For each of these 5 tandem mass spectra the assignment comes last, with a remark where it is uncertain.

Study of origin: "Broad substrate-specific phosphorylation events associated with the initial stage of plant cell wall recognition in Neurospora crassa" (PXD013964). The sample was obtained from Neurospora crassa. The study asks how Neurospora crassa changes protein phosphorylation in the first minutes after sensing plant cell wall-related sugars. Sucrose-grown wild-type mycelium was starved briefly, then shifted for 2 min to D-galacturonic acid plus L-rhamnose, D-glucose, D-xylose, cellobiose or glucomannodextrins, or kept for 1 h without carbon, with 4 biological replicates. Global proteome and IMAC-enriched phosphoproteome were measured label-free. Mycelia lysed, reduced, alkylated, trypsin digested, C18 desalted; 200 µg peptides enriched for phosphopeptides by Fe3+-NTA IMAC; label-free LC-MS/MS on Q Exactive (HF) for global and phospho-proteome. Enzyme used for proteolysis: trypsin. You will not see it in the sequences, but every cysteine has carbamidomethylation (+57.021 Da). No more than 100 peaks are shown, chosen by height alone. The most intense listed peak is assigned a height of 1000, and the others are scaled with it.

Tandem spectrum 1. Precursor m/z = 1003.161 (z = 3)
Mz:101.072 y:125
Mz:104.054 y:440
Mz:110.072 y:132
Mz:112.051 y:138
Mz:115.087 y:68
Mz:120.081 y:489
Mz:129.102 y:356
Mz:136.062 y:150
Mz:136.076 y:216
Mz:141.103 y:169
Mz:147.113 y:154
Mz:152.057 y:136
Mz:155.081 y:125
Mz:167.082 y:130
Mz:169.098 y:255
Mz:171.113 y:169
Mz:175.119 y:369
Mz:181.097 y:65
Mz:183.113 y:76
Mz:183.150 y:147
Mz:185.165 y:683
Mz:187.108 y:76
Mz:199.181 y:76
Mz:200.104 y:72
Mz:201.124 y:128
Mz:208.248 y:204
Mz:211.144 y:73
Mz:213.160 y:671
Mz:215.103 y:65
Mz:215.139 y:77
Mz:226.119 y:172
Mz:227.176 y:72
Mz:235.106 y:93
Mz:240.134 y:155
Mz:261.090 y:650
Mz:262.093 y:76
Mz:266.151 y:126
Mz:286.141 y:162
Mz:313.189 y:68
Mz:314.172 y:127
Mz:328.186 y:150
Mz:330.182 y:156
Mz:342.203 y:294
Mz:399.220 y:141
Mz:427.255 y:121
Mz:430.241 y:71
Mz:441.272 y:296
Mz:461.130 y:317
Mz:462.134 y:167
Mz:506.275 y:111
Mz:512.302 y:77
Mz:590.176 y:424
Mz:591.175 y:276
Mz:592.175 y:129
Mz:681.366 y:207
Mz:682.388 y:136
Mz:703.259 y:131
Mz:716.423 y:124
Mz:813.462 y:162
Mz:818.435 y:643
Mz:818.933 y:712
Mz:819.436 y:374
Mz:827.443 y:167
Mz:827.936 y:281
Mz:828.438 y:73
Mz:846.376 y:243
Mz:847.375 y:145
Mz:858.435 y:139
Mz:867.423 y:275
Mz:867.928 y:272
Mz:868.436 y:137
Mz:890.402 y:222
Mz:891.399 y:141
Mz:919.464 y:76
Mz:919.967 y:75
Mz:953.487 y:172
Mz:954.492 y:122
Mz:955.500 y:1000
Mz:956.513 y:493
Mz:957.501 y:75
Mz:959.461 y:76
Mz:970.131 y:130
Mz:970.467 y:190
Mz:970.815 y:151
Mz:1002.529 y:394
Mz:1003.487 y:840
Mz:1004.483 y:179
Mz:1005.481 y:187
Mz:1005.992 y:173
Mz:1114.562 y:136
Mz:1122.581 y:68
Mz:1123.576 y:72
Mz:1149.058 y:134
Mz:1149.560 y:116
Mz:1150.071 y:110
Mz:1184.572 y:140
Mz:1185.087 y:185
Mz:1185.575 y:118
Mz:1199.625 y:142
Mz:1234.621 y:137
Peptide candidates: {"VLLDVASSLGDSDPTSGLRS[+79.9663]PPPFSPTGR selected as M+2": "likely, 75%", "VLLDVASSLGDSDPTS[+79.9663]GLRSPPPFSPTGR selected as M+2": "unlikely, 10%", "VLLDVASSLGDSDPT[+79.9663]SGLRSPPPFSPTGR selected as M+2": "unlikely, 10%"}
Assigned peaks (top candidate): 120.08 -> imm F; 175.12 -> y1; 185.17 -> a2; 213.16 -> b2; 286.14 -> DVA internal; 328.19 -> LDV internal; 342.20 -> LLD internal; 430.24 -> y4; 441.27 -> b4; 818.44 -> y16-H3PO4^2; 818.93 -> y16-H3PO4^2 M+1; 819.44 -> y16-H3PO4^2 M+2; 867.42 -> y16^2; 867.93 -> y16^2 M+1; 868.44 -> y16^2 M+2; 919.46 -> y18-H3PO4^2; 919.97 -> y18-H3PO4^2 M+1; 955.50 -> y9; 1005.48 -> y20-H3PO4^2; 1122.58 -> b23-H3PO4^2; 1149.06 -> y23-H3PO4^2; 1149.56 -> y23-H3PO4^2 M+1; 1150.07 -> y23-H3PO4^2 M+2; 1184.57 -> y24-H3PO4^2

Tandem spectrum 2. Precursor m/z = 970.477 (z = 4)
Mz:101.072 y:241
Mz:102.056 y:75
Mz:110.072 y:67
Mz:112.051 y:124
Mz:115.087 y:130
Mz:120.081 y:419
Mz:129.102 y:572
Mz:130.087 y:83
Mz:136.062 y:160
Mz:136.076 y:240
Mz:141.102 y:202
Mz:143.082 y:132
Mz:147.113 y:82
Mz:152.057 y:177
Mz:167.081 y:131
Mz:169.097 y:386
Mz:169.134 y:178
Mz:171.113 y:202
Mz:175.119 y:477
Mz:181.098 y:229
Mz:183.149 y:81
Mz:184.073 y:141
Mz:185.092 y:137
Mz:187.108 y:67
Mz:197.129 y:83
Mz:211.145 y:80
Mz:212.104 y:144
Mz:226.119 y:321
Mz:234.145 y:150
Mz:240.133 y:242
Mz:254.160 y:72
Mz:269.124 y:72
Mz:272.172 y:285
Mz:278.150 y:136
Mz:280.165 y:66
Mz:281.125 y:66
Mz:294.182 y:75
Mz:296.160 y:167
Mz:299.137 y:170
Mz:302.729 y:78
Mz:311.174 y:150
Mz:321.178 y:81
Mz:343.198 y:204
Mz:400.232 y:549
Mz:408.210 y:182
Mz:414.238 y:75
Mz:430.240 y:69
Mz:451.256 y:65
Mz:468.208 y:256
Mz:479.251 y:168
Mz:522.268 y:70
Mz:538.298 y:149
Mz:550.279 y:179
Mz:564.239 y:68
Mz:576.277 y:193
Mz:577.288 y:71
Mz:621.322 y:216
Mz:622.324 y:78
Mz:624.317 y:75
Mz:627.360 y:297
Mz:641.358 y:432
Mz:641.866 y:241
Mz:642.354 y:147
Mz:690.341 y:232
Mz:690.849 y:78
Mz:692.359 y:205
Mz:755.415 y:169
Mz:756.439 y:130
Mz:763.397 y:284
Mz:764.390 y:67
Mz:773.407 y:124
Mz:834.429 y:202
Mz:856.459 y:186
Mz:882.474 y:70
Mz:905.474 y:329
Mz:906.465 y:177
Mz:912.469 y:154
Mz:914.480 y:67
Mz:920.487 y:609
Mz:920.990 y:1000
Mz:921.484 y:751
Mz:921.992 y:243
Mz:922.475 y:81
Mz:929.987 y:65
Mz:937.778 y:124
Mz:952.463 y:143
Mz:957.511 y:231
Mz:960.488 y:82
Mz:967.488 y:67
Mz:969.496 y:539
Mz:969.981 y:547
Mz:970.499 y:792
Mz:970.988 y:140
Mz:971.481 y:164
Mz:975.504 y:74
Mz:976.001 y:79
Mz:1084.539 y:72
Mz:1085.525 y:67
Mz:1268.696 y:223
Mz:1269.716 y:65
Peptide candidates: {"TSQPPT[+79.9663]PAAVSFGFQNNPTVSSVNTPTLTTQGGLPQR selected as M+1": "unlikely, 20%", "TS[+79.9663]QPPTPAAVSFGFQNNPTVSSVNTPTLTTQGGLPQR selected as M+1": "unlikely, 15%", "TSQPPTPAAVS[+79.9663]FGFQNNPTVSSVNTPTLTTQGGLPQR selected as M+1": "unlikely, 10%", "T[+79.9663]SQPPTPAAVSFGFQNNPTVSSVNTPTLTTQGGLPQR selected as M+1": "unlikely, 5%"}
Assigned peaks (top candidate): 101.07 -> imm Q; 120.08 -> imm F; 175.12 -> y1; 299.14 -> b3-H2O; 400.23 -> y3; 627.36 -> y6; 755.42 -> y7; 856.46 -> y8; 957.51 -> y9; 1268.70 -> y12

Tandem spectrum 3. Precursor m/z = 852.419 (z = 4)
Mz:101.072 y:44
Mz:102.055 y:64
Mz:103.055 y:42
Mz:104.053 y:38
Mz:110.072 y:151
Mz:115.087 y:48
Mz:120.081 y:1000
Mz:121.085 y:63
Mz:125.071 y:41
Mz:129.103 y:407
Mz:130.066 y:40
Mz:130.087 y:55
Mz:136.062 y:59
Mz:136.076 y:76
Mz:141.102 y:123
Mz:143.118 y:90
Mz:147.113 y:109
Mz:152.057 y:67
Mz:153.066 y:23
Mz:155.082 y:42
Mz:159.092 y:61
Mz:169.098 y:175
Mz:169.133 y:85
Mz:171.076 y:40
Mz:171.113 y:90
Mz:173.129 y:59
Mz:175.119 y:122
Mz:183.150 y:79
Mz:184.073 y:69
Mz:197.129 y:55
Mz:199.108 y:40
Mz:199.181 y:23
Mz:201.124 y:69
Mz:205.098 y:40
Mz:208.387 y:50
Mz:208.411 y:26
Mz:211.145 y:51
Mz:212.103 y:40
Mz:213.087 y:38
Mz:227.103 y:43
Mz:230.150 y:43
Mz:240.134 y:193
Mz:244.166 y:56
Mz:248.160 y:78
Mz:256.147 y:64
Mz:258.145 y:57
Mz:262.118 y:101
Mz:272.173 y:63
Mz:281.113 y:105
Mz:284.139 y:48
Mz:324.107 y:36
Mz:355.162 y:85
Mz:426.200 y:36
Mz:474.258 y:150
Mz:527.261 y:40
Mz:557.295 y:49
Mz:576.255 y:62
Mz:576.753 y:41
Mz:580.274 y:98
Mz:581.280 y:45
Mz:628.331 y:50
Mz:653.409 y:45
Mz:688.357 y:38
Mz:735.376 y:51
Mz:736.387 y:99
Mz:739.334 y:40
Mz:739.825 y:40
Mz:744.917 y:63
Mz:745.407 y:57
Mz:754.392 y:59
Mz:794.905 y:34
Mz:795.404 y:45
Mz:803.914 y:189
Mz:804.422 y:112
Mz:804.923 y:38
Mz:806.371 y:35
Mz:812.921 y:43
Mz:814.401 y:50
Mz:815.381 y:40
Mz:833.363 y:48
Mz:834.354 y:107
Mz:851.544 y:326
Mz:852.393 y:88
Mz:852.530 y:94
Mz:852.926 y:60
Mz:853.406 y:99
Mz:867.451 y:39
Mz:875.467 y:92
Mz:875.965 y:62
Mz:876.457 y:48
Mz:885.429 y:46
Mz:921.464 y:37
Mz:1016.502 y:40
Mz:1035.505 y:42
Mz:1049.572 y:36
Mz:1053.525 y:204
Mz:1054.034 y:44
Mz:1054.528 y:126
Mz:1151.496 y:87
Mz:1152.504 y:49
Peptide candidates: {"KVAFGSTETKPAASIFNFGSTIPAADAAT[+79.9663]PETK selected as M+1": "probable, 85%"}
Assigned peaks: 102.06 -> imm E; 120.08 -> imm F; 121.09 -> imm F M+1; 129.10 -> y1-H2O; 130.09 -> y1-NH3; 141.10 -> b3-H2O^2; 147.11 -> y1; 211.15 -> b2-NH3; 230.15 -> y2-H2O; 240.13 -> PAA internal; 248.16 -> y2; 355.16 -> PAAD internal; 426.20 -> PAADA internal; 474.26 -> y4; 527.26 -> y11-H3PO4^2; 557.30 -> y5-H3PO4; 576.26 -> y11^2; 576.75 -> y11^2 M+1; 628.33 -> y6-H3PO4; 688.36 -> b14^2; 736.39 -> b15-NH3^2; 744.92 -> b15^2; 814.40 -> y8-H3PO4; 875.47 -> b17^2; 875.97 -> b17^2 M+1; 885.43 -> y9-H3PO4; 921.46 -> b9; 1049.57 -> b10; 1053.53 -> b31^3; 1151.50 -> y11; 1152.50 -> y11 M+1

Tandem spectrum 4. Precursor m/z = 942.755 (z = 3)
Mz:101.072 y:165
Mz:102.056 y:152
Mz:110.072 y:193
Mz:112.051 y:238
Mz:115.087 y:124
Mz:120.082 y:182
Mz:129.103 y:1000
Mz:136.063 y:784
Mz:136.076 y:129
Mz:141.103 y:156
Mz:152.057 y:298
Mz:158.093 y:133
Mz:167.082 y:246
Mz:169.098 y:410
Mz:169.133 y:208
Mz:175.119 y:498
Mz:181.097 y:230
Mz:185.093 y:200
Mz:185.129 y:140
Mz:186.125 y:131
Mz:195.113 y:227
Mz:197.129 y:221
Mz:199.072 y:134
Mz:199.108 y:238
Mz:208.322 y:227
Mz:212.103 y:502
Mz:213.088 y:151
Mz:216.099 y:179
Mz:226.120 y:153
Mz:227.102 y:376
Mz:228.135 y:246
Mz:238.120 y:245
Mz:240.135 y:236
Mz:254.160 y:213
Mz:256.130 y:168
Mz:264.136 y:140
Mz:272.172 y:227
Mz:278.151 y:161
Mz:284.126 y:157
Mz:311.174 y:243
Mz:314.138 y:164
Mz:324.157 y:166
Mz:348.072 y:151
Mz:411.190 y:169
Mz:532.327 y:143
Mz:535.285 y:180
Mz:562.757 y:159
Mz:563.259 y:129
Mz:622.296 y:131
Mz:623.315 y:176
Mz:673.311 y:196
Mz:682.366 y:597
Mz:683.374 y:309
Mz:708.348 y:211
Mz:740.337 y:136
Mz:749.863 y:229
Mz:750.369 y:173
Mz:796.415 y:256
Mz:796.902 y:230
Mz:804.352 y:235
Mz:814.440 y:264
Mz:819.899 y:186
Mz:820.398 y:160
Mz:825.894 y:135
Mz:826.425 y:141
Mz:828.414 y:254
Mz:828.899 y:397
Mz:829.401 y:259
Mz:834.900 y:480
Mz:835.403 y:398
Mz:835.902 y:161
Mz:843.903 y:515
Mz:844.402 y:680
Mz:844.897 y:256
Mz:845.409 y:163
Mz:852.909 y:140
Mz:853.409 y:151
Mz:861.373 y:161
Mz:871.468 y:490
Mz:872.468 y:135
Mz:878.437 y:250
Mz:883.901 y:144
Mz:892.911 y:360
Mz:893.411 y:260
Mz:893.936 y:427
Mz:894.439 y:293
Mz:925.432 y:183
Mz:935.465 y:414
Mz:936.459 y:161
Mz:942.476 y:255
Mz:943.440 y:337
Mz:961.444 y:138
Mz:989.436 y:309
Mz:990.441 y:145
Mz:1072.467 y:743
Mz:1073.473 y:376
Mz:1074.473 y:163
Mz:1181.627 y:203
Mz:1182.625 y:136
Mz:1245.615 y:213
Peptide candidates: {"RPSGGSMMGQT[+79.9663]PPESPNVGPVM[+15.9949]GTTTR selected as M+1": "probable, 90%"}
Assigned peaks: 101.07 -> imm Q; 102.06 -> imm E; 158.09 -> y1-NH3; 175.12 -> y1; 254.16 -> b2; 311.17 -> PNV internal; 314.14 -> PES internal; 324.16 -> PPE internal; 411.19 -> PPES internal; 535.29 -> y5; 623.32 -> y12^2; 673.31 -> b7; 796.42 -> y16-CH4SO^2; 804.35 -> b8; 814.44 -> y8-CH4SO; 819.90 -> y16-NH3^2; 820.40 -> y16-NH3^2 M+1; 828.41 -> y16^2; 861.37 -> b9; 871.47 -> y9-CH4SO; 872.47 -> y9-CH4SO M+1; 878.44 -> y8; 925.43 -> b19-H3PO4^2; 935.47 -> y9; 989.44 -> b10; 990.44 -> b10 M+1; 1072.47 -> b21^2; 1181.63 -> y12-CH4SO; 1182.63 -> y12-CH4SO M+1; 1245.62 -> y12

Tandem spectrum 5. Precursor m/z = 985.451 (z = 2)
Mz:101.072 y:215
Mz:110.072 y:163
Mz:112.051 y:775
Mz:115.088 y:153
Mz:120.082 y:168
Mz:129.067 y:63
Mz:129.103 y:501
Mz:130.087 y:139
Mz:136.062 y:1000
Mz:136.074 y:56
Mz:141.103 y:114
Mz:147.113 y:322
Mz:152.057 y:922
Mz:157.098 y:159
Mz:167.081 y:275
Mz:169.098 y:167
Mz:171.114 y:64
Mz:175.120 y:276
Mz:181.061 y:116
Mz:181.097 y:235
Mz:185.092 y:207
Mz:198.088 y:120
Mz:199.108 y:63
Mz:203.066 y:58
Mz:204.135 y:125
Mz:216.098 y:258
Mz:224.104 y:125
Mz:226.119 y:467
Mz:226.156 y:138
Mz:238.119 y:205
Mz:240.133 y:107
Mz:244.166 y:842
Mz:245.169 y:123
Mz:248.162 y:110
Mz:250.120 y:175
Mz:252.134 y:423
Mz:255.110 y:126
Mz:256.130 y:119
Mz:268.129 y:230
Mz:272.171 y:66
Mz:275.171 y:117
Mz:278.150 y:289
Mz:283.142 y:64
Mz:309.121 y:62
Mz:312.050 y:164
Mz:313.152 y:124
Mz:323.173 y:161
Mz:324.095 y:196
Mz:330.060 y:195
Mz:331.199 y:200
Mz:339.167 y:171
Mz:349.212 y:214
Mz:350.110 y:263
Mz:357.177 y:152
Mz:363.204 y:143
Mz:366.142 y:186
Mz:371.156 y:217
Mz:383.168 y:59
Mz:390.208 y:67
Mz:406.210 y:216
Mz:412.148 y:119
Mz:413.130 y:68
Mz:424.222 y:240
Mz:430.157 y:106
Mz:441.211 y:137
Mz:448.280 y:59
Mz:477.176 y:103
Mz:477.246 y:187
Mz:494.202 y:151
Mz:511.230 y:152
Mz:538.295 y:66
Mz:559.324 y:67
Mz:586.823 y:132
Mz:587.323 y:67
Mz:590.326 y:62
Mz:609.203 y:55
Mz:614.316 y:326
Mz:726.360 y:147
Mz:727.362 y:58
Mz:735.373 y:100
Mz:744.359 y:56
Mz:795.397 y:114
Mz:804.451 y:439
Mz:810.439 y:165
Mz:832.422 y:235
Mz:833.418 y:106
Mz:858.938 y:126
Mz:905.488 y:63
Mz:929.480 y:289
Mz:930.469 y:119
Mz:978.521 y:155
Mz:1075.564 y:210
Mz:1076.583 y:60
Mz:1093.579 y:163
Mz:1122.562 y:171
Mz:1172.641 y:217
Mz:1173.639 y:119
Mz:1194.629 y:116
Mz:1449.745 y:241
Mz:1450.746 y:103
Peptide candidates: {"SDSSAPAT[+79.9663]PPPAPVPSADPK selected as M+1": "possible, 40%", "SDSS[+79.9663]APATPPPAPVPSADPK selected as M+1": "unlikely, 30%", "S[+79.9663]DSSAPATPPPAPVPSADPK selected as M+1": "unlikely, 10%", "SDS[+79.9663]SAPATPPPAPVPSADPK selected as M+1": "unlikely, 5%"}
Assigned peaks (top candidate): 129.10 -> y1-H2O; 130.09 -> y1-NH3; 147.11 -> y1; 203.07 -> b2; 226.16 -> y2-H2O; 244.17 -> y2; 245.17 -> y2 M+1; 430.16 -> b5-H2O; 538.30 -> y11^2; 586.82 -> y12^2; 587.32 -> y12^2 M+1; 614.32 -> y6; 810.44 -> y8; 978.52 -> y10; 1075.56 -> y11; 1172.64 -> y12; 1173.64 -> y12 M+1